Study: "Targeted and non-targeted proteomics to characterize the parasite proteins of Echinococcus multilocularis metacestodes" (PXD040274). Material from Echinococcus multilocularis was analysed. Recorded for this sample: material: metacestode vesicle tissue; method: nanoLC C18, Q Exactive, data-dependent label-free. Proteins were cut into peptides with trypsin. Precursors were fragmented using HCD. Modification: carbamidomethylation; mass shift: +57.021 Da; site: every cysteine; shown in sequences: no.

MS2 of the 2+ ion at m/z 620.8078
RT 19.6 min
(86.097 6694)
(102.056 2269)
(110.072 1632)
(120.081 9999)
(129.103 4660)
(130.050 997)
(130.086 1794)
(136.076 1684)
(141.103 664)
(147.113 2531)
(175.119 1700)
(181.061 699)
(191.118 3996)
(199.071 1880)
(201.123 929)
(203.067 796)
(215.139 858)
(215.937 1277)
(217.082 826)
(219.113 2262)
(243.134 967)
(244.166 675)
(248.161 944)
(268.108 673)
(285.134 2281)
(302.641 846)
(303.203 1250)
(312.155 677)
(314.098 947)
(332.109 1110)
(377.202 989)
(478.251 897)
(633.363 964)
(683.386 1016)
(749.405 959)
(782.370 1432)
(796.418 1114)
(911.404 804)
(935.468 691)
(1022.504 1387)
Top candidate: FASGEGTLTETK
Probability: 0.99
Mods: none; Precursor mass error: +2.2 ppm; Matched intensity: 60%; Backbone bonds with an ion: 7 of 11; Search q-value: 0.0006; Source protein: Integrin linked kinase associated (EmuJ_000218400, A0A087W0Y3); Protein's organism: Echinococcus multilocularis; Stretches of unproven order: F1-A2, G4-E5, G6-L8
Peaks accounted for: F immonium at 120.08, L/I immonium at 86.10, y1-18 at 129.10, a2 at 191.12, y1 at 147.11, E immonium at 102.06, b2 at 219.11, y1-17 at 130.09, y10 at 1022.50, y3 at 377.20, y7 at 749.41, y2 at 248.16, y4 at 478.25, internal TL at 215.14, y9 at 935.47